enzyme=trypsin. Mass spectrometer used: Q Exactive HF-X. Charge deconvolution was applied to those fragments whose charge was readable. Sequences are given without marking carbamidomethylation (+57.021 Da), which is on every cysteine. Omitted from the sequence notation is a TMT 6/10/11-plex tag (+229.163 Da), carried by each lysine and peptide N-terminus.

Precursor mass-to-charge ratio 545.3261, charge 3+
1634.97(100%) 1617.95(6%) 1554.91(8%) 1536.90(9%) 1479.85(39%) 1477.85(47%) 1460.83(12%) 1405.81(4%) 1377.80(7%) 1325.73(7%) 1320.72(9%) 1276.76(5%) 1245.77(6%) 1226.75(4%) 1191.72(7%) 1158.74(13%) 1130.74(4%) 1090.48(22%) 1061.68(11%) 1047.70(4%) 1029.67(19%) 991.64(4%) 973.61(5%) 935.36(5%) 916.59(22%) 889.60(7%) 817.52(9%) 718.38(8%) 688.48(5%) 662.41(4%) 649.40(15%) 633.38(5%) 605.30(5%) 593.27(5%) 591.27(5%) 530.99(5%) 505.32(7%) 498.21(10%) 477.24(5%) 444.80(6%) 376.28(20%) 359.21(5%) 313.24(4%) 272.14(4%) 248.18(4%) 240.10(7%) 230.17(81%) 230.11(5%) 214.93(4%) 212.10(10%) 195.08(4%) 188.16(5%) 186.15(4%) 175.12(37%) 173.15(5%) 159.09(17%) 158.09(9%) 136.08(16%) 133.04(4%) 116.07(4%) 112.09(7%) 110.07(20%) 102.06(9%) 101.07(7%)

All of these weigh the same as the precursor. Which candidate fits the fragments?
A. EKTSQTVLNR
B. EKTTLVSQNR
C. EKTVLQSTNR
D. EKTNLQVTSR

EKTVLQSTNR, choice C. Matched b and y ions per candidate: 3 for A, 4 for B, 8 for C and 3 for D.

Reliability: near certain, 99%
Annotation: immonium Q = 101.07 | immonium E = 102.06 | immonium R-17 = 112.09 | y1-17 = 158.09 | y1 = 175.12 | whole tag = 230.17 | y2-17 = 272.14 | b1 = 359.21 | y4 = 477.24 | y5 = 605.30 | a2 = 688.48 | y6 = 718.38 | b3 = 817.52 | b4 = 916.59 | b5 = 1029.67 | b7-18 = 1226.75